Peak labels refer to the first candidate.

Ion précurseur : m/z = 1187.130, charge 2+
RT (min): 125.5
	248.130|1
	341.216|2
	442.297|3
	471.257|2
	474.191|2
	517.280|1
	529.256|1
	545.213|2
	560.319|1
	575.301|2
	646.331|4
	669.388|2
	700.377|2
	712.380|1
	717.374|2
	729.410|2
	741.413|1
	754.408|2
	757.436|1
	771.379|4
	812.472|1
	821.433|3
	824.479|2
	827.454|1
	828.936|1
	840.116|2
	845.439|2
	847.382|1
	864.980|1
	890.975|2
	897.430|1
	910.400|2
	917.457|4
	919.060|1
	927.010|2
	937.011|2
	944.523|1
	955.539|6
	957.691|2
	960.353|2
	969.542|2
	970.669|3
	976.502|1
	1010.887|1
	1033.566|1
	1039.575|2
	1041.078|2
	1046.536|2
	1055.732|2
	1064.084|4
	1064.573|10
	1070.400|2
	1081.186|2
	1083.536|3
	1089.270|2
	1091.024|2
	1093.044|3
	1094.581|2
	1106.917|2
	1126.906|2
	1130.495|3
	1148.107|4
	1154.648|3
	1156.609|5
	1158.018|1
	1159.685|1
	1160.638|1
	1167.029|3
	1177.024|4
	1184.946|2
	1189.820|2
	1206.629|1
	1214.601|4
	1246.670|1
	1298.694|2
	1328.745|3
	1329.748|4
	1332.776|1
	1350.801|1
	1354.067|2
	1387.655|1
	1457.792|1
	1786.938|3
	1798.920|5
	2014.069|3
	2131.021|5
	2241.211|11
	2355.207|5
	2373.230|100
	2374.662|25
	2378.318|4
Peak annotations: 442.297 is b4, 575.301 is y6, 646.331 is y7, 717.374 is y8, 729.410 is b13(2+), 828.936 is b15(2+), 845.439 is y9, 890.975 is b17-H2O(2+), 955.539 is b9, 1064.084 is b21(2+), 1328.745 is b12, 1329.748 is b12 iso1, 1457.792 is b13, 2014.069 is b20
Candidate: KLISPESTVM(+15.99)LLEAQAATGGIID (confidence 90%)
Modified residues: oxidation on M10 | Calculated monoisotopic mass: 2372.2509 Da | Matched intensity: 12% | Bonds covered: 10 of 22 | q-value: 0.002 | Protein match: Desmoplakin (DSP, P15924) | Location: 2038-2060 | Observed mass: 2372.245 Da | Termini: one end was not made by the enzyme | Residues whose order the peaks leave open: K1-S4, P5-V9, M10-L12, T18-G20, I22-D23

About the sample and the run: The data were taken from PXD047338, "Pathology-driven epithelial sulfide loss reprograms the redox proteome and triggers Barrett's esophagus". Species: Homo sapiens. Protease for the digest: trypsin. Recorded on timsTOF Pro 2.